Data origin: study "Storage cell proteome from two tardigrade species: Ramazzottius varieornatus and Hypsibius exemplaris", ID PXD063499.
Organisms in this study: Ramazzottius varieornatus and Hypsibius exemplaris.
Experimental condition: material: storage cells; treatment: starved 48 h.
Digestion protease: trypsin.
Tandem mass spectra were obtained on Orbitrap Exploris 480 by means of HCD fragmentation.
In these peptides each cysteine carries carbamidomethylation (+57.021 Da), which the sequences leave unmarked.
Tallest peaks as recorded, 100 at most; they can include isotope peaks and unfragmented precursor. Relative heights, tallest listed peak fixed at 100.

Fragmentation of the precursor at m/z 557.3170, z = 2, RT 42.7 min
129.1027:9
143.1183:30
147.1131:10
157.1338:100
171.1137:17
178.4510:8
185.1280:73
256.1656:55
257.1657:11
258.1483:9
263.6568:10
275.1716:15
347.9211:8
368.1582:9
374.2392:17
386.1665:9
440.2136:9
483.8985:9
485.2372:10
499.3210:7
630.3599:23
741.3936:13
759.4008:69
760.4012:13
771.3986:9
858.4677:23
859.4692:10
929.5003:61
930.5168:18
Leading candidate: ALAVENAAVQK - confident
Chemical formula: C48H84N14O16
Intensity explained: 84%
Bonds covered: 7 of 10
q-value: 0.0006
Protein match: Very-long-chain 3-oxoacyl-CoA reductase (BV898_06423, A0A1W0WWR6)
Location: 27-37
Taxon: Hypsibius exemplaris
Stretches of unproven order: A1-L2, N6-A8
Peak identities: 157.1338 -> a2 | 185.1280 -> b2 | 759.4008 -> y7 | 929.5003 -> y9 | 256.1656 -> b3 | 143.1183 -> internal AV-CO | 630.3599 -> y6 | 858.4677 -> y8 | 374.2392 -> y3 | 171.1137 -> internal AV | 275.1716 -> y2 | 741.3936 -> y7-H2O | 760.4012 -> y7+i | 147.1131 -> y1 | 859.4692 -> y8+i | 129.1027 -> y1-H2O | 386.1665 -> internal ENAA | 258.1483 -> y2-NH3